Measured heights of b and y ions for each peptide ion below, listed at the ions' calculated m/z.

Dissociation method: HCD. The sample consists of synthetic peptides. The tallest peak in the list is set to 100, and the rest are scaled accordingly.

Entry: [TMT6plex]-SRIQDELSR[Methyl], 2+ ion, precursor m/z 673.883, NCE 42
189.13 100 y1
276.17 10 y2
317.20 10 b1
357.73 4 b4^2
389.25 28 y3
415.24 44 b5^2
473.30 16 b2
479.76 28 b6^2
515.79 2 y8^2
518.29 71 y4
536.30 7 b7^2
579.82 5 b8^2
586.39 4 b3
633.32 6 y5
714.45 7 b4
761.38 8 y6
829.47 45 b5
874.46 12 y7
958.52 12 b6
1071.60 4 b7
1158.63 8 b8

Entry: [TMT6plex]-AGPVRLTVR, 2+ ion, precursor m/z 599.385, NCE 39
175.12 100 y1
274.19 8 y2
301.21 33 b1
355.73 14 b5^2
358.23 50 b2
375.24 6 y3
412.27 2 b6^2
420.77 2 y7^2
449.29 8 y8^2
455.28 8 b3
462.80 6 b7^2
488.32 11 y4
512.33 5 b8^2
554.35 27 b4
710.45 4 b5
840.54 6 y7
897.56 3 y8
924.58 3 b7

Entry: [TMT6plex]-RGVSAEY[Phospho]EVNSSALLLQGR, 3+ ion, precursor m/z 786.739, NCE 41
175.12 23 y1
193.64 3 b1^2
222.15 7 b2^2
232.14 12 y2
271.68 3 b3^2
315.20 10 b4^2
350.72 13 b5^2
360.20 22 y3
386.27 10 b1
415.24 100 b6^2
473.28 31 y4
536.75 61 b7^2
542.36 9 b3
586.37 38 y5
601.28 66 b8^2
629.39 5 b4
650.81 10 b9^2
699.45 24 y6
707.83 15 b10^2
770.49 22 y7
829.47 23 b6
857.52 24 y8
944.55 26 y9
1058.60 28 y10
1072.50 6 b7
1157.66 5 y11
1201.55 10 b8

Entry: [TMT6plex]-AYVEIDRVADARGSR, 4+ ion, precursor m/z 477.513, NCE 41
175.12 4 y1
238.14 1 y4^2
273.66 100 y5^2
301.21 8 b1
319.17 11 y3
368.20 1 y10^3
416.23 4 y8^2
464.27 12 b2
530.29 1 b12^3
538.80 3 b7^2
563.34 6 b3
623.85 2 b9^2
681.37 12 b10^2
692.38 7 b4
920.49 2 b6

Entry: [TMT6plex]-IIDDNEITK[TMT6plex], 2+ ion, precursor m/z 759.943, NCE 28
343.25 50 b1
571.37 100 b3
686.39 50 b4
833.49 100 y5
948.52 50 y6
1176.63 50 y8